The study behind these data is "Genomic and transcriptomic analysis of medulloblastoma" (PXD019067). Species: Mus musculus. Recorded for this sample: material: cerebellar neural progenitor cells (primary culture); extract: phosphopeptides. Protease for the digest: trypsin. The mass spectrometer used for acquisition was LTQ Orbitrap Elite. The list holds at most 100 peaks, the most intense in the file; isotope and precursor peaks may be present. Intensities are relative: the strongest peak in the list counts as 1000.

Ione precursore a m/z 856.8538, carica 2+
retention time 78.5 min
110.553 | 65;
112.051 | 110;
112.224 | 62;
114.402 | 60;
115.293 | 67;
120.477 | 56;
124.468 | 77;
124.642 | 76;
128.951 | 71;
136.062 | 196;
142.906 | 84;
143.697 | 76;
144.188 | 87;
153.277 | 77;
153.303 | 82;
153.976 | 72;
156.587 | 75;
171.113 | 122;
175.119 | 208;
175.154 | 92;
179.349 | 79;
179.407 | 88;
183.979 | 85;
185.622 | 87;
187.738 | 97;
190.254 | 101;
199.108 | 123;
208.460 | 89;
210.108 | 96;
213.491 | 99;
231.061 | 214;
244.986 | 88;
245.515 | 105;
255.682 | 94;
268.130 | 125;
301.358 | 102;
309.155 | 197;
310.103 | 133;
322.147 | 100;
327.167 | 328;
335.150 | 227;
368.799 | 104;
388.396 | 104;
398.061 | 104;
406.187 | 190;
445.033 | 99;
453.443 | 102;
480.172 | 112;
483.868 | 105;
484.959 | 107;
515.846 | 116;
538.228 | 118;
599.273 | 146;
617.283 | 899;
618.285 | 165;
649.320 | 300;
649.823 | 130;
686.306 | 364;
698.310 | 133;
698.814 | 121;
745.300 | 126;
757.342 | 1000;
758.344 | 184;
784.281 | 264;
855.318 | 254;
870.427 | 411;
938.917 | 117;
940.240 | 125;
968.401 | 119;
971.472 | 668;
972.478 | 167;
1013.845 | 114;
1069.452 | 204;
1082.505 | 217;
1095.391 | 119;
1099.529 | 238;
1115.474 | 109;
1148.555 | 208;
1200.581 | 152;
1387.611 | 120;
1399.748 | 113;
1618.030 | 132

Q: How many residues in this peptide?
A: It contains 15 residues.

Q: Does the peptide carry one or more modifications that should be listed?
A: Yes, report phosphorylation on S10 and carbamidomethylation on C14.

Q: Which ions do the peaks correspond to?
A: y1 +R = 175.12; y2 +C(cam) = 335.15; y3 +A = 406.19; y5 +PN = 617.28; y6 +S(ph) = 784.28; y8 +LA = 968.40; y9 +T = 1069.45; y12^2+ +PTQ = 698.31; b2 +DD = 231.06; b7 = 745.30; y6-H3PO4 = 686.31; y7-H3PO4 = 757.34; y8-H3PO4 = 870.43; y9-H3PO4 = 971.47; y10-H3PO4 = 1099.53; y11-H3PO4 = 1200.58; y12-H3PO4^2+ = 649.32; internal-PT-CO = 171.11; internal-PT = 199.11; internal-PTQ-H2O = 309.16; internal-PTQ = 327.17; y5 iso1 = 618.29; y12-H3PO4^2+ iso1 = 649.82; y12^2+ iso1 = 698.81; y7-H3PO4 iso1 = 758.34; y9-H3PO4 iso1 = 972.48

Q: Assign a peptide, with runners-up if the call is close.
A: DDSPTQTLAS(ph)PNAC(cam)R
Estimated confidence: confident, 99%

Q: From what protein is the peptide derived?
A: TBC1 domain family member 15 (Tbc1d15, Q9CXF4), residues 653 to 667.

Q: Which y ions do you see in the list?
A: y1, y2, y3, y5, y6, y8, y9 and y12.

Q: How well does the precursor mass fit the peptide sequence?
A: The theoretical value, m/z 856.8509, yields a relative error of +3.4 ppm.

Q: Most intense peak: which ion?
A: Identity of m/z 757.342: y7-H3PO4 - the last 7 residues (ASPNACR), charge 1+ after loss of phosphoric acid.